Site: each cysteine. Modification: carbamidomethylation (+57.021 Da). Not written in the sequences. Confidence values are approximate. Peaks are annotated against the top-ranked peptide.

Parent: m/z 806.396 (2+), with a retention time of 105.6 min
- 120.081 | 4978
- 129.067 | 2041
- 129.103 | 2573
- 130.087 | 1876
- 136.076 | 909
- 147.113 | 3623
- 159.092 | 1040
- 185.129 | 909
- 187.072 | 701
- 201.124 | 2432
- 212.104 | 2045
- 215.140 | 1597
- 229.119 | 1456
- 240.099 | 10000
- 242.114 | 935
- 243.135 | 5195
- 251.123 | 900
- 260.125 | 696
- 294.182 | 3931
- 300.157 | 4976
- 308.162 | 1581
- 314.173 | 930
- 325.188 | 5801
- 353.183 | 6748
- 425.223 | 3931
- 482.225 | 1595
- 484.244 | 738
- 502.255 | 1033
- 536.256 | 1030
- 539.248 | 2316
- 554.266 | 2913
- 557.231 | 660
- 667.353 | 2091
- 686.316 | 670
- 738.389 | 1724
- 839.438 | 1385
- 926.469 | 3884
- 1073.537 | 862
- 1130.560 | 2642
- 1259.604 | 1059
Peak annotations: {"y1": 147.113, "y2": 294.182, "y3": 425.223, "y4": 554.266, "y5": 667.353, "y6": 738.389, "y7": 839.438, "y8": 926.469, "y9": 1073.537, "y10": 1130.560, "y11": 1259.604, "b2": 240.099, "b3": 353.183, "b4": 482.225, "b5": 539.248, "b6": 686.316, "y1-H2O": 129.103, "y1-NH3": 130.087, "y4-H2O": 536.256, "a2": 212.104, "a3": 325.188, "internal AL": 185.129, "internal EG": 187.072, "internal IE-CO": 215.140, "internal STA-H2O": 242.114, "internal IE": 243.135, "internal STA": 260.125, "internal IEG": 300.157, "internal ALE": 314.173, "imm F": 120.081}
Best candidate: (-17.03)-QQIEGFSTALEMFK - 99%
Modifications: cyclisation to pyroglutamate on the N-terminus; Formula: C73H110N16O23S; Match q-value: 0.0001; Protein: Type II secretion system core protein G (gspG, Q1Q643); Position in protein: 53-66; Protein's organism: Kuenenia stuttgartiensis; Order not fixed by the main ion series: Q1-Q2

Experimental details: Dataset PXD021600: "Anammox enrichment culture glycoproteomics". The study's record names Candidatus Kuenenia stuttgartensis and Candidatus Brocadia sapporoensis. Recorded for this sample: material: enrichment culture biomass. Digest: trypsin. Which instrument and fragmentation? Q Exactive and HCD.